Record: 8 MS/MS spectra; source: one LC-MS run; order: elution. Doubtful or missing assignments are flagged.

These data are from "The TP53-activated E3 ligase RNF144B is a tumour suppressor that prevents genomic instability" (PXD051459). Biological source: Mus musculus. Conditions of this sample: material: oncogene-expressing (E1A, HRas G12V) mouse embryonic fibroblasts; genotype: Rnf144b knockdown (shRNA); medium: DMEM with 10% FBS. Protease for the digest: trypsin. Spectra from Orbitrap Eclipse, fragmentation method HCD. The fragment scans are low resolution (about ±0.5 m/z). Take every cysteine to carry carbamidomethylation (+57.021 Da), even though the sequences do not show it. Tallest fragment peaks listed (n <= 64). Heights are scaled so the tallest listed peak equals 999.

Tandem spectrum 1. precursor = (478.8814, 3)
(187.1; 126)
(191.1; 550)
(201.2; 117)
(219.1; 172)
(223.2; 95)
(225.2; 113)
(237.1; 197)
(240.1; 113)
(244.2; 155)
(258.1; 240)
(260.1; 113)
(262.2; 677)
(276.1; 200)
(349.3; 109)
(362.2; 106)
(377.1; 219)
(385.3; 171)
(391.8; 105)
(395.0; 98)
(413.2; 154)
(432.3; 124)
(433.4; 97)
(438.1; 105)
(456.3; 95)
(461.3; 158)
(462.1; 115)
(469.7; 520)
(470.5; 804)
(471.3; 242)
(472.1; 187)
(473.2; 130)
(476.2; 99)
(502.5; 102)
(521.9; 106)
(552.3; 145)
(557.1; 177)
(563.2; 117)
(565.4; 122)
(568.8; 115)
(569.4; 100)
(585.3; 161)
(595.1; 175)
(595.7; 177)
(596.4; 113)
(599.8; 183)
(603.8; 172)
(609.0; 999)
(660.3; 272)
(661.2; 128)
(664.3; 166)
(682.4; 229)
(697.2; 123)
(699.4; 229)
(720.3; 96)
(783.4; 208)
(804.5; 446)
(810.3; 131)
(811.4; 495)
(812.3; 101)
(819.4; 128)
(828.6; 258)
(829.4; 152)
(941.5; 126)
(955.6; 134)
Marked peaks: [(191.1, "a2"), (219.1, "b2"), (244.2, "y2-18"), (262.2, "y2"), (377.1, "y3"), (476.2, "y4 or b5-18"), (521.9, "y10^2"), (563.2, "y5"), (565.4, "y11^2"), (609.0, "y12^2"), (660.3, "y6"), (661.2, "y6 isotope"), (804.5, "y8"), (941.5, "y9")]
Interpretation: SMSSTHGSPSVN[Deamidated]SR 0.99
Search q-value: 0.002
Protein: Centrosomal protein of 170 kDa (Cep170, Q6A065)
Residues: 1206-1219
Stretches of unproven order: S1-M2, G7-S8, S10-V11, S13-R14

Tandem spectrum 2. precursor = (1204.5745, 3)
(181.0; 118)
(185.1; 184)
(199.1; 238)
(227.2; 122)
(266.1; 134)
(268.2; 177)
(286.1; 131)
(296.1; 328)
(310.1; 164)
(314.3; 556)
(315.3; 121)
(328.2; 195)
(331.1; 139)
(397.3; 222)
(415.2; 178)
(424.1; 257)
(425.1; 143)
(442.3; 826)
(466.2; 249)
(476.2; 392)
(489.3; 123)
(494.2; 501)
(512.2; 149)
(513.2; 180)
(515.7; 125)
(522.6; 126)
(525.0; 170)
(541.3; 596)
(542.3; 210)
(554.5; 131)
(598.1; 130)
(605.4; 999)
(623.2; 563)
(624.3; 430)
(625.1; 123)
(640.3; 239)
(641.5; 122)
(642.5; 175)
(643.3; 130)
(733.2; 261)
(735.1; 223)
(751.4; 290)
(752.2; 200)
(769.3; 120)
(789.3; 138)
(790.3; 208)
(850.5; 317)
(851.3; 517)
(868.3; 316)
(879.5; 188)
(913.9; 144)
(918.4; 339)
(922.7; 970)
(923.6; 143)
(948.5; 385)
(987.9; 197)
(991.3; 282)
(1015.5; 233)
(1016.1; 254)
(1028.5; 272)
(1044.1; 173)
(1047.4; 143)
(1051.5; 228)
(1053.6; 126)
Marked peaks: [(199.1, "a2"), (227.2, "b2"), (310.1, "b3-18"), (328.2, "b3"), (494.2, "b5-18"), (512.2, "b5"), (623.2, "b6-18"), (769.3, "b7"), (789.3, "y6"), (850.5, "b8-18"), (851.3, "b8-17"), (868.3, "b8"), (918.4, "y7"), (922.7, "y15^2"), (948.5, "y27^3"), (1015.5, "y17^2"), (1047.4, "y8")]
Interpretation: EPTPSEQVGPEGSGSAAGESRPILTEEERQEQTK via the M+1 peak 0.75; else other 0.25

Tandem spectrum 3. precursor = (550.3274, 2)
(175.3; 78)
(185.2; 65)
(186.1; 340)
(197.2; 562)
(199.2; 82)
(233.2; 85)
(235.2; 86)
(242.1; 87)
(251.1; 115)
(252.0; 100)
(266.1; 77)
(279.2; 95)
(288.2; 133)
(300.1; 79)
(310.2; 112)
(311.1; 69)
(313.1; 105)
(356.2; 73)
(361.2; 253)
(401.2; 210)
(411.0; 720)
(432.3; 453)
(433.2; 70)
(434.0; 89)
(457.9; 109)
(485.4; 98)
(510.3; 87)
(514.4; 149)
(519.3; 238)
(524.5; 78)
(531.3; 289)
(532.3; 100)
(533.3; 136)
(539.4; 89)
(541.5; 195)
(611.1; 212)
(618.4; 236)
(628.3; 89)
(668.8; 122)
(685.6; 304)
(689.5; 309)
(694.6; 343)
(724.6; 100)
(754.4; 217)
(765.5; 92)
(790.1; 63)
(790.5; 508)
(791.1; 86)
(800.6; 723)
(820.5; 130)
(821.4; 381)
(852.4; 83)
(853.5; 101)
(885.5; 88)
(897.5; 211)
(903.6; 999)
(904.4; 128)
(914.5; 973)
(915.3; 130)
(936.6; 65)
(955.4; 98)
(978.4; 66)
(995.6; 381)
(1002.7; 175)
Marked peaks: [(175.3, "y1"), (197.2, "b2"), (310.2, "b3"), (432.3, "y4"), (433.2, "y4 isotope"), (519.3, "y5"), (541.5, "prec-18^2"), (618.4, "y6"), (689.5, "y7"), (790.5, "y8"), (903.6, "y9"), (904.4, "y9 isotope"), (1002.7, "y10")]
Interpretation: PVLTAVSGVTR 0.99
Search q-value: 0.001
Protein: Zinc finger CCCH domain-containing protein 11A (Zc3h11a, Q6NZF1)
Residues: 578-588
Stretches of unproven order: G8-T10

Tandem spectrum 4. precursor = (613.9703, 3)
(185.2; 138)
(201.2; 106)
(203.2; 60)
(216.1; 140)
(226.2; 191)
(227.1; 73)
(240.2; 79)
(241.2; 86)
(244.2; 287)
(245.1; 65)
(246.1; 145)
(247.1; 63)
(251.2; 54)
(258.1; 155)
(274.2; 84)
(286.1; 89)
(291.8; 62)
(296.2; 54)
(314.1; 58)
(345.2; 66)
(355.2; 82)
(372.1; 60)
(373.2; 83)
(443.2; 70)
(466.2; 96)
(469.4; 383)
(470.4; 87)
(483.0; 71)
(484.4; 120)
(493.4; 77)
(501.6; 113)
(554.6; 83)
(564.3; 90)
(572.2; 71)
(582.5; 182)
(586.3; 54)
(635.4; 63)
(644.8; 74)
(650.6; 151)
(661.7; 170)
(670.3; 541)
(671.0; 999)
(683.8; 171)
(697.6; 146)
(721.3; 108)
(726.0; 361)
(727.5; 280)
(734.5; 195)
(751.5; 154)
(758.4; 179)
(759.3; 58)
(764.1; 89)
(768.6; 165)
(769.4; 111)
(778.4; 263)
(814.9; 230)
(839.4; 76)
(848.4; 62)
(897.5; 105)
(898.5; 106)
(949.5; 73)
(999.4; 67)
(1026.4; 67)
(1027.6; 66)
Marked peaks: [(226.2, "y2-18"), (244.2, "y2"), (258.1, "a3"), (286.1, "b3"), (291.8, "y5^2"), (345.2, "a4"), (373.2, "b4"), (469.4, "y4"), (470.4, "y4 isotope"), (484.4, "b5-17 or y13-18^3"), (582.5, "y5"), (670.3, "y12^2"), (697.6, "y6"), (734.5, "y13^2"), (751.5, "y7-17"), (768.6, "y7"), (897.5, "y8")]
Interpretation: N[Deamidated]GLSQPSEEEADIPKPK 0.98
Protein: Nucleolar RNA helicase 2 (Ddx21, Q9JIK5)
Residues: 149-165
Stretches of unproven order: N1-L3, P6-E9, P14-K15, P16-K17

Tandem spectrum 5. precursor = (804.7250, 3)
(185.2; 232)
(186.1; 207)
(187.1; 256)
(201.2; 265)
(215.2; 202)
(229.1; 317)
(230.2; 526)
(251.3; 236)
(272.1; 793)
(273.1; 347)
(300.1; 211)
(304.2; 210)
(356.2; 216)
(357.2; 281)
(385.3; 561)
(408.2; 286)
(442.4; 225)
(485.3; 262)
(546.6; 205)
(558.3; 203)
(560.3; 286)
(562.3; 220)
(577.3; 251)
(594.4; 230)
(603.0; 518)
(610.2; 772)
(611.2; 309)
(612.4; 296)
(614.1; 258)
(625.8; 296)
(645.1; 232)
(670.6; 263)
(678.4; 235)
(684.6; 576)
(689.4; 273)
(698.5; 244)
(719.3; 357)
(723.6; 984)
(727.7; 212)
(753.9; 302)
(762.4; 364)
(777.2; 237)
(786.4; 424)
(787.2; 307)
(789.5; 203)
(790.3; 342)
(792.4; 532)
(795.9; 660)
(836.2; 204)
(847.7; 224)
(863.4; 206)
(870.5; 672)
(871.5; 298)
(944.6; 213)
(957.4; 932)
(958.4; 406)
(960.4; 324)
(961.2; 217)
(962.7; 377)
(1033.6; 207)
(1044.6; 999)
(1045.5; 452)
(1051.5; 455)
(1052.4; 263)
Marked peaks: [(230.2, "b2"), (408.2, "y3"), (560.3, "b5-17"), (577.3, "b5"), (603.0, "b11^2"), (610.2, "y5"), (611.2, "y5 isotope"), (684.6, "b12^2"), (723.6, "y6"), (789.5, "b7"), (836.2, "b15-18^2"), (870.5, "y7"), (871.5, "y7 isotope"), (957.4, "y8"), (958.4, "y8 isotope"), (1044.6, "y9"), (1045.5, "y9 isotope")]
Interpretation: TKPLHLVEGDNYSSFISDTCK via the M+1 peak 0.99
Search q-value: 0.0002
Protein: Nucleus accumbens-associated protein 1 (Nacc1, Q7TSZ8)
Residues: 465-485
Stretches of unproven order: T1-K2, P3-H5, L6-V7, E8-N11, S17-D18, T19-K21

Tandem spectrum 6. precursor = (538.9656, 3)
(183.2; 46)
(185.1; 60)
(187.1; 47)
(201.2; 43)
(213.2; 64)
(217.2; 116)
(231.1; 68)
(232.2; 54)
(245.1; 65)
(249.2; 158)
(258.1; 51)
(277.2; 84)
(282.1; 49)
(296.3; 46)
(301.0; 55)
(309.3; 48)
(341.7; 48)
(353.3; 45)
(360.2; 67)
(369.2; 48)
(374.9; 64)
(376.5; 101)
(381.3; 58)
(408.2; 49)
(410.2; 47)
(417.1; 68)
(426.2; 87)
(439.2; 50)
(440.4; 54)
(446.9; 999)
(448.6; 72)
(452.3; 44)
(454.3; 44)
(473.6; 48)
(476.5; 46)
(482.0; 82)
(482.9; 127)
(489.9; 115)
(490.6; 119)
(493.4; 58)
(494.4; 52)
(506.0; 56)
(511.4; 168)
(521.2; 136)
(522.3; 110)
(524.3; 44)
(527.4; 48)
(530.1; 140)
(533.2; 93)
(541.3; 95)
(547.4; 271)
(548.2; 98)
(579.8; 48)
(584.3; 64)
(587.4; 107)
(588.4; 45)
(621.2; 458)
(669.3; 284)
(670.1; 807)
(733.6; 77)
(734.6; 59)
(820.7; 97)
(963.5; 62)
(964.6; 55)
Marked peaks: [(249.2, "a2"), (277.2, "b2"), (376.5, "y6^2"), (426.2, "y3-18"), (440.4, "y7^2"), (446.9, "y11^3"), (489.9, "y8^2"), (521.2, "b4"), (524.3, "y4-17"), (541.3, "y4"), (547.4, "y9^2"), (621.2, "y10^2"), (669.3, "y11^2")]
Interpretation: EFPFDVQPIPLRR via the M+1 peak 0.99
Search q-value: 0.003
Protein: Axin interactor, dorsalization-associated protein (Aida, Q8C4Q6)
Residues: 107-119
Stretches of unproven order: E1-F2, P8-I9, P10-R13

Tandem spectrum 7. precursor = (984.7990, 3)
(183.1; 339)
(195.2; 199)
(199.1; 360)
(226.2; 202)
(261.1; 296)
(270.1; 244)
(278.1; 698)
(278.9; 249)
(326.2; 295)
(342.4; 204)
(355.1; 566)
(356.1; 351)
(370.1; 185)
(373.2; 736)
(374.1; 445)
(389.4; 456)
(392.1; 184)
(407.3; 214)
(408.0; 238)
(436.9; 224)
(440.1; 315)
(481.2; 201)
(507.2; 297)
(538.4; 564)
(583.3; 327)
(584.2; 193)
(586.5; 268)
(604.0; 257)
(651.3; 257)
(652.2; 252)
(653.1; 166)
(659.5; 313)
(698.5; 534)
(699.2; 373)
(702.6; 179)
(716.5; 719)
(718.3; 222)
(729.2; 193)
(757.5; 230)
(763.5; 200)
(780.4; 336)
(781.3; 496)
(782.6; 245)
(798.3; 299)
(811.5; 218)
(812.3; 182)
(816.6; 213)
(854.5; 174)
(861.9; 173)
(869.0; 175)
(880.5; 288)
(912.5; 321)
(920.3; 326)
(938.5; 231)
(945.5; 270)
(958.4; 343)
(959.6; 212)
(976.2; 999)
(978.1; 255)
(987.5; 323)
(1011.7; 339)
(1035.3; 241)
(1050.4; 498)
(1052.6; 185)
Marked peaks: no assignments
Interpretation: none found

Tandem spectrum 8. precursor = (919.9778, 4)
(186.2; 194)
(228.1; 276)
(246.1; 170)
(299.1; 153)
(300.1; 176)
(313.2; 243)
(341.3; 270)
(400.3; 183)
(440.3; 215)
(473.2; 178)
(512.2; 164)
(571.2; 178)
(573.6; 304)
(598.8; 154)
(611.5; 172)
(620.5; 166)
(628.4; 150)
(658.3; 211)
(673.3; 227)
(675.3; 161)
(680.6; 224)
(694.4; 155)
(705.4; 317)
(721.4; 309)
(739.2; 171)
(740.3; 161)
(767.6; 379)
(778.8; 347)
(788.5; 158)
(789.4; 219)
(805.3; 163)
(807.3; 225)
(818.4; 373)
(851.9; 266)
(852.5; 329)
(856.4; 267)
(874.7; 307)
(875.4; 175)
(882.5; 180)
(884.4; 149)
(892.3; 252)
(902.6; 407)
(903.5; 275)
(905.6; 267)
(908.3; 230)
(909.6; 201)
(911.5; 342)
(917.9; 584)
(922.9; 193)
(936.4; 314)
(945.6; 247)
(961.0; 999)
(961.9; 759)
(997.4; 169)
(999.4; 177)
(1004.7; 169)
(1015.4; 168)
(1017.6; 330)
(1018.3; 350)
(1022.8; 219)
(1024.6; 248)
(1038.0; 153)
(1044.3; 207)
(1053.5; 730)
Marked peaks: [(228.1, "b3"), (246.1, "y2"), (341.3, "b4"), (440.3, "b5"), (611.5, "y5"), (628.4, "y10^2"), (767.6, "y6"), (882.5, "y7"), (911.5, "y24^3"), (945.6, "b9"), (961.0, "y16^2"), (997.4, "y26^3"), (1017.6, "y17^2"), (1053.5, "y18^2")]
Interpretation: GIGIVTFEQSIEAVQAISMFN[Deamidated]GQLLFDRPMHVK 0.70; else GIGIVTFEQSIEAVQAISMFNGQ[Deamidated]LLFDRPMHVK 0.30
The doubt is over which residue is modified.
Protein: Heterogeneous nuclear ribonucleoprotein M (Hnrnpm, Q9D0E1)
Residues: 244-276